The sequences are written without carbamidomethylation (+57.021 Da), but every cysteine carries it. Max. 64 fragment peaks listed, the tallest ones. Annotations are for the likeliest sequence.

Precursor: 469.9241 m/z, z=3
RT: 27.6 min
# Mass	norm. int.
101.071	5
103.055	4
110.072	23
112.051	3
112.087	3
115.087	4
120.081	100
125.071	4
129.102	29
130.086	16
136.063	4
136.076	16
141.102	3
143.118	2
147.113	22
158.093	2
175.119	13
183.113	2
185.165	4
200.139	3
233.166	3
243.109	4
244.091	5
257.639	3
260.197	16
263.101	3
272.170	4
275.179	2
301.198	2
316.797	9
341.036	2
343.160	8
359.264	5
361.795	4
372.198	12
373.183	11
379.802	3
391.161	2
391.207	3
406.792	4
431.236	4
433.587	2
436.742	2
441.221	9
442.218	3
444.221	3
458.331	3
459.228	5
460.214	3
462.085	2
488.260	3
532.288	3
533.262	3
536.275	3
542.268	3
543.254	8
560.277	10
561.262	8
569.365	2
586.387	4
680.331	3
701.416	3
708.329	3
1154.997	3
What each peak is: {"147.113": "y1 +K", "260.197": "y2 +L", "359.264": "y3 +V", "458.331": "y4 +V", "586.387": "y5 +Q", "701.416": "y6 +N[Deamidated]", "372.198": "b3 +RTN", "459.228": "b4 +S", "560.277": "b5 +T", "129.102": "y1-H2O", "130.086": "y1-NH3", "569.365": "y5-NH3", "441.221": "b4-H2O", "542.268": "b5-H2O", "543.254": "b5-NH3", "431.236": "a4", "244.091": "int(N[Deamidated]Q)", "263.101": "int(FN[Deamidated])", "343.160": "int(N[Deamidated]QV)", "391.161": "int(FN[Deamidated]Q)", "101.071": "imm. Q", "112.087": "imm. R-NH3", "120.081": "imm. F"}
Peptide matches:
1) RTNSTFN[Deamidated]QVVLK [highly likely]
2) RTN[Deamidated]STFNQVVLK [less likely]
Too few site-determining ions to place the modification firmly.
Modifications: deamidation on N7 | Chemical formula: C61H102N18O20 | Calculated monoisotopic mass: 1406.7518 Da | Matched intensity: 60% | Species: Homo sapiens | Order not fixed by the main ion series: R1-N3

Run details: Biological source: Homo sapiens. The proteins were cleaved with trypsin. Fragmentation = HCD.